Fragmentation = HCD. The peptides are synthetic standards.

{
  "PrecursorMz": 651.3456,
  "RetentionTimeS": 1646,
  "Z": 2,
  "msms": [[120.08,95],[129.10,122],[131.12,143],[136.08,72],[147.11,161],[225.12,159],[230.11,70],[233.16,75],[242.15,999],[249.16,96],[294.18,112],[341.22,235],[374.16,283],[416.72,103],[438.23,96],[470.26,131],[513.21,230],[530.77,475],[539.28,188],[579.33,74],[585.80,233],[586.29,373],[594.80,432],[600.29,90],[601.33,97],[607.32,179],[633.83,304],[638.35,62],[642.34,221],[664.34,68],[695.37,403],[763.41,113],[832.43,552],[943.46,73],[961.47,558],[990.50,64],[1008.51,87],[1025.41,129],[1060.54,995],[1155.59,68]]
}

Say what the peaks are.
147.11: y1+ | 294.18: y2+ | 438.23: y4+ | 539.28: y5+ | 638.35: y6+ | 695.37: y7+ | 832.43: y8+ | 416.72: y8++ | 961.47: y9+ | 1060.54: y10+ | 530.77: y10++ | 594.80: y11++ | 242.15: b2+ | 341.22: b3+ | 470.26: b4+ | 607.32: b5+ | 664.34: b6+ | 763.41: b7+ | 1008.51: b10+ | 1155.59: b11+ | 129.10: y1-H2O+ | 943.46: y9-H2O+ | 585.80: y11-H2O++ | 586.29: y11-NH3++ | 225.12: b2-NH3+ | 990.50: b10-H2O+ | 579.33: a5+ | 642.34: precursor-H2O++ | 120.08: immonium F

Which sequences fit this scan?
IQVEHGVTGSFK
Match confidence: 99%
Competing matches: none found

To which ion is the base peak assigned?
mz=242.15; ion=b2+; description=the first 2 residues (IQ), charge 1+

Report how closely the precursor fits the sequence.
Using the theoretical m/z of 651.3461, one obtains an error of -0.7 ppm.